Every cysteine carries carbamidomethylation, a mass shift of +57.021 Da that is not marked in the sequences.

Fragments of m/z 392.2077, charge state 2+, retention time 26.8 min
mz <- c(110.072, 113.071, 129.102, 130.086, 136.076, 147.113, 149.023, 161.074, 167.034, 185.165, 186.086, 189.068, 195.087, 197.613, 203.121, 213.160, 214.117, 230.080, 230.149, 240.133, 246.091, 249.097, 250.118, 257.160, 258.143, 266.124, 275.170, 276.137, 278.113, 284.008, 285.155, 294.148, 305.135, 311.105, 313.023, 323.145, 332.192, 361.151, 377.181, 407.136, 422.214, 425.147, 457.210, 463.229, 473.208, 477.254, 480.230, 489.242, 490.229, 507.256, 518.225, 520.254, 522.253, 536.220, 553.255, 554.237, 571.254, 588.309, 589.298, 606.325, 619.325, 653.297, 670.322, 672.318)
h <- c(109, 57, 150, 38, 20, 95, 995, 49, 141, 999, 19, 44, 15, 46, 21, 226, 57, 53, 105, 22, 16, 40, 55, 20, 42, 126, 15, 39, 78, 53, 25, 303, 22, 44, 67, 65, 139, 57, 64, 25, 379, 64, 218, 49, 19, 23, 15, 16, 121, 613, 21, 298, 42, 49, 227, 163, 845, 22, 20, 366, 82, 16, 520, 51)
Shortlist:
- IVNYM[+15.9949]K	99%
Mods: oxidation on M5 | Chemical formula: C35H58N8O10S | Calculated monoisotopic mass: 782.3997 Da | Error: +1.5 ppm | Matched intensity: 53% | Backbone bonds with an ion: 5 of 5 | From protein: Transcription initiation factor IIE subunit beta (GTF2E2, P29084) | Observed mass: 782.401 Da | Order taken from the database: none
Explained peaks: y_1-H2O at 129.102, y_1-NH3 at 130.086, imm Y at 136.076, y_1 at 147.113, a_2 at 185.165, b_2 at 213.160, y_2-CH4SO at 230.149, y_2-H2O at 276.137, y_2 at 294.148, int VNY at 377.181, int NYM[+15.9949] at 425.147, y_3 at 457.210, y_4-CH4SO at 507.256, y_4 at 571.254, y_5-CH4SO at 606.325, y_5-NH3 at 653.297, y_5 at 670.322

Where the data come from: Source organism: Homo sapiens. The proteins underwent trypsin digestion. Fragmentation = HCD.